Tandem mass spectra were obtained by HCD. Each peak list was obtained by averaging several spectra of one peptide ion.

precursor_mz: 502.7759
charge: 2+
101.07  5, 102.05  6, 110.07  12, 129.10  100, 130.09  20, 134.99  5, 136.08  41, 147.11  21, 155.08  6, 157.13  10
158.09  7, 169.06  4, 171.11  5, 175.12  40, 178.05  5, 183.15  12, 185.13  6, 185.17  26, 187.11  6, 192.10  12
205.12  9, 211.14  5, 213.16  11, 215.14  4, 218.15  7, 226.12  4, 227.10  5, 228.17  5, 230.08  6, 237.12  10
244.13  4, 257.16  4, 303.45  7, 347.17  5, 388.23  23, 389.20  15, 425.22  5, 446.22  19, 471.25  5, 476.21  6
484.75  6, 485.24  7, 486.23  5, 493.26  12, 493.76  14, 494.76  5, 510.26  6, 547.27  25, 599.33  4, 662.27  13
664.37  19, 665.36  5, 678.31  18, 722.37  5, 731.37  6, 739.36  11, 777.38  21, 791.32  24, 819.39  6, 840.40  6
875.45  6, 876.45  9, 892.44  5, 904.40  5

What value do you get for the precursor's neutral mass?
1003.537 Da, i.e. (m/z − 1.00728) × 2.

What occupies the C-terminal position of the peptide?
Residue: lysine (K).

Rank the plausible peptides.
KVVMTGPSK[Carboxymethyl] (prob. 99%)

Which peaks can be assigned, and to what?
187.11	y1-H2O
205.12	y1
211.14	b2-NH3
228.17	b2
389.20	y3
446.22	y4
547.27	y5
599.33	b6-NH3
678.31	y6
777.38	y7
876.45	y8

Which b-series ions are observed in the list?
b2.